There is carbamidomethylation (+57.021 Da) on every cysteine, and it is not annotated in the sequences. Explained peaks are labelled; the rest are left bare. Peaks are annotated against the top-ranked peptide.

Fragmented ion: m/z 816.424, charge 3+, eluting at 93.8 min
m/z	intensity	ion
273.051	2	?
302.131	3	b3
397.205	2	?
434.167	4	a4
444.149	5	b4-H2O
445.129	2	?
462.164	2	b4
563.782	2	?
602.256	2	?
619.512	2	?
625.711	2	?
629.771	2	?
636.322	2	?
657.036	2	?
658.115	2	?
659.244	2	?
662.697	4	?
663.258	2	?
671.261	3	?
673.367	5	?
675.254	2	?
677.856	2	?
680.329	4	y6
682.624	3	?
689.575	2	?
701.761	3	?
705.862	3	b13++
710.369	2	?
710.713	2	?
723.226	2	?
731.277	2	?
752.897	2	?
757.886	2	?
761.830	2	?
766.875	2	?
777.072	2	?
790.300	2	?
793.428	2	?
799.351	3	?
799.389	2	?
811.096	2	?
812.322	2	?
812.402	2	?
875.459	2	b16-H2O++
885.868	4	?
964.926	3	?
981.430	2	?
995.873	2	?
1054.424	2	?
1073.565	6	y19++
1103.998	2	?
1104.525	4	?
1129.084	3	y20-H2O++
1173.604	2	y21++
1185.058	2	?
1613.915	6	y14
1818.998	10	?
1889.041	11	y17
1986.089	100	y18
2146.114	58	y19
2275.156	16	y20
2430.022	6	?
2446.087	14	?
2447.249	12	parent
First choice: TAECPAGFLRPPLIMLSVDGFR [probable, 90%]
Modified residues: only the fixed ones
Elemental formula: C110H175N29O30S2
Theoretical neutral mass: 2446.2501 Da
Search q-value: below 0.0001
Source protein: Ectonucleotide pyrophosphatase/phosphodiesterase 2 (enpp2, A0A8D0CTZ1)
Residues: 153-174
Precursor neutral mass: 2446.250 Da

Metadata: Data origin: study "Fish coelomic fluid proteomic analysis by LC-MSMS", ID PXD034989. The peptides result from digestion with trypsin. Instrument for these spectra: timsTOF Pro.